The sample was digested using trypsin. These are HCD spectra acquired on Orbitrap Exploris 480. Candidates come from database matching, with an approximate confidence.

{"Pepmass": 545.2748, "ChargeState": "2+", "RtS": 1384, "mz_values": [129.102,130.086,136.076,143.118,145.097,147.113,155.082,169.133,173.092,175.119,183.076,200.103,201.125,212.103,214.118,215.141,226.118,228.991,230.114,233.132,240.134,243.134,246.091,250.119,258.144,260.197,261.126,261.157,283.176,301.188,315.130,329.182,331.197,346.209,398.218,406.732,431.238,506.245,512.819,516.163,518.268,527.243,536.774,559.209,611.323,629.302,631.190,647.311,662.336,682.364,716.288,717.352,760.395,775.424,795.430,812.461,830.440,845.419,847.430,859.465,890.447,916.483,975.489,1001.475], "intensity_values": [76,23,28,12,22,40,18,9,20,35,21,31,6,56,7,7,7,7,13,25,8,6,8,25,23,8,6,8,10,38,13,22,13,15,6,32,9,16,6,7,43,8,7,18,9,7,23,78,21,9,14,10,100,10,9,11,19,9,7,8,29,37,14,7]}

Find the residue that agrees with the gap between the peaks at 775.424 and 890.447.
With a residue mass of 115.027, aspartate (D) matches the gap of 115.023.

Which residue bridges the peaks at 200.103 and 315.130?
The residue mass of aspartate (D) is 115.027, which matches the gap of 115.027.

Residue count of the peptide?
10 residues long.

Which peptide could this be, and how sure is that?
AQDLGVTEEK - almost certain

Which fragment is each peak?
  147.113 y1
  506.245 y4
  662.336 y6
  775.424 y7
  890.447 y8
  200.103 b2
  315.130 b3
  129.102 y1-H2O
  130.086 y1-NH3
  258.144 y2-H2O
  1001.475 y9-NH3
  183.076 b2-NH3

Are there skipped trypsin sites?
The peptide contains none.

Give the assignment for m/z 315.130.
Peak at m/z 315.130, assigned b3: the first 3 residues (AQD), charge 1+.

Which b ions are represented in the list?
b2 and b3.

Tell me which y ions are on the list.
y1, y4, y6, y7 and y8.